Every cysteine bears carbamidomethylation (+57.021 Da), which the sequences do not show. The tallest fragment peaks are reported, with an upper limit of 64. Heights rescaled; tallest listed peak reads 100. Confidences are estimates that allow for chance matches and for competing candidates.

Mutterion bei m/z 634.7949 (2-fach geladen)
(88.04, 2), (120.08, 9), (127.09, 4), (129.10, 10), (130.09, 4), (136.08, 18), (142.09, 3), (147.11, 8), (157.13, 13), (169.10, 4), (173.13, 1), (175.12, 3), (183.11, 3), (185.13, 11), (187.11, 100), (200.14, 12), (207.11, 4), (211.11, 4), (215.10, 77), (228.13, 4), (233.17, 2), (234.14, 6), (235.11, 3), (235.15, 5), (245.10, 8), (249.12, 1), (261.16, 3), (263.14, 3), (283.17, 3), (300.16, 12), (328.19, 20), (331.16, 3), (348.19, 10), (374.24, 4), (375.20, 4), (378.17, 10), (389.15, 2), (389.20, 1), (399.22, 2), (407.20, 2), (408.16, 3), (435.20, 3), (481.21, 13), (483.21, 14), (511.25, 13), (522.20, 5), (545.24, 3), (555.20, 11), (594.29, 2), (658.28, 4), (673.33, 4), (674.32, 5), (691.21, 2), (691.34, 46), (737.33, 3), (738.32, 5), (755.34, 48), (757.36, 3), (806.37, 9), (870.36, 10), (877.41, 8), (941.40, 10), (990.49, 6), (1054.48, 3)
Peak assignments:
- 88.04: a1
- 129.10: y1-H2O
- 130.09: y1-NH3
- 136.08: Y immonium
- 147.11: y1
- 157.13: internal LA-CO
- 185.13: internal LA
- 187.11: a2
- 215.10: b2
- 234.14: y2
- 245.10: internal PM(+15.99)
- 300.16: internal LAD
- 328.19: b3
- 331.16: y3-NH3
- 348.19: y3
- 378.17: y6^2
- 399.22: b4
- 408.16: internal PM(+15.99)Y
- 511.25: y4
- 522.20: internal PM(+15.99)YN
- 594.29: y5-CH4SO
- 658.28: y5
- 691.34: y6-CH4SO
- 737.33: y6-H2O
- 738.32: y6-NH3
- 755.34: y6
- 806.37: y7-CH4SO
- 870.36: y7
- 877.41: y8-CH4SO
- 941.40: y8
- 990.49: y9-CH4SO
- 1054.48: y9
Possible sequences:
  DVLADPM(+15.99)YNSK: 0.99
Modifications: oxidation on M7; Monoisotopic mass: 1267.5755 Da; Cleavages seen: 9 of 10; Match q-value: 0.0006; Observed mass: 1267.575 Da; Order not fixed by the main ion series: D1-V2

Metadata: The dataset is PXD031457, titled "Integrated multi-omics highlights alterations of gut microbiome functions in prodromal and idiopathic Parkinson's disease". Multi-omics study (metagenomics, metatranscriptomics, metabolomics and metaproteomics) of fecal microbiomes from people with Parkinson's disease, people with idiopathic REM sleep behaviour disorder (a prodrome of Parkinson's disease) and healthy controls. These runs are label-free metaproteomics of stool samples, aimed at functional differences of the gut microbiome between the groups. Conditions of this sample: organism: human gut metagenome; material: feces. Proteolytic enzyme: trypsin. These spectra were measured on Q Exactive HF.